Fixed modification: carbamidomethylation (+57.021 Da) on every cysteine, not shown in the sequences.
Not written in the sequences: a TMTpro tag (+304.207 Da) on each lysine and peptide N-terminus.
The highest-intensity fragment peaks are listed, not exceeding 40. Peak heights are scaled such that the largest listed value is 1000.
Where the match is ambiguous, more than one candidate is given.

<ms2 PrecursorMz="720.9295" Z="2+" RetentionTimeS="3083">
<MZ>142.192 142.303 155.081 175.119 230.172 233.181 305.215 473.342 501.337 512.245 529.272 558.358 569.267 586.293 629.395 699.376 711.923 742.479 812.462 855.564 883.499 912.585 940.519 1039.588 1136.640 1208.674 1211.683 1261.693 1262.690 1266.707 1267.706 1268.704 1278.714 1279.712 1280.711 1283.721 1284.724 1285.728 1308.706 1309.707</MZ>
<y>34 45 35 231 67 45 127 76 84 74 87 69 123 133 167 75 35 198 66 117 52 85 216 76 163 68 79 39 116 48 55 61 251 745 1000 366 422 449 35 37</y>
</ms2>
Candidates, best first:
- PVGALLGPGAER: 0.99
Modifications: only the fixed ones | Formula: C58[13C]7H110N16[15N]2O18 | Share of listed intensity explained: 33% | Bond coverage: 8 of 11 | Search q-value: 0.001 | From protein: Chromodomain Y-like protein (CDYL, Q9Y232) | Stretches of unproven order: P8-E11
Interpreted peaks:
  175.119 y_1
  529.272 y_5
  586.293 y_6
  699.376 y_7
  812.462 y_8
  883.499 y_9
  940.519 y_10
  1039.588 y_11
  501.337 b_2
  558.358 b_3
  629.395 b_4
  742.479 b_5
  855.564 b_6
  912.585 b_7
  512.245 y_5-NH3
  569.267 y_6-NH3
  473.342 a_2
  711.923 p-H2O²⁺
  305.215 intact tag

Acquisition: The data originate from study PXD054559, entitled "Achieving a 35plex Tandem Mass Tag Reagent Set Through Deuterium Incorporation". Material from Homo sapiens was analysed. Cell lysis in 8 M urea/EPPS, reduction (TCEP), alkylation (iodoacetamide), chloroform-methanol precipitation, Lys-C/trypsin digestion, TMTpro/TMTproD labelling with bridge channel, pooling, Sep-Pak desalting; Orbitrap Exploris 480 / Eclipse LC-MS/MS. Sample details: material: cells. Protease: trypsin. Ions fragmented via HCD.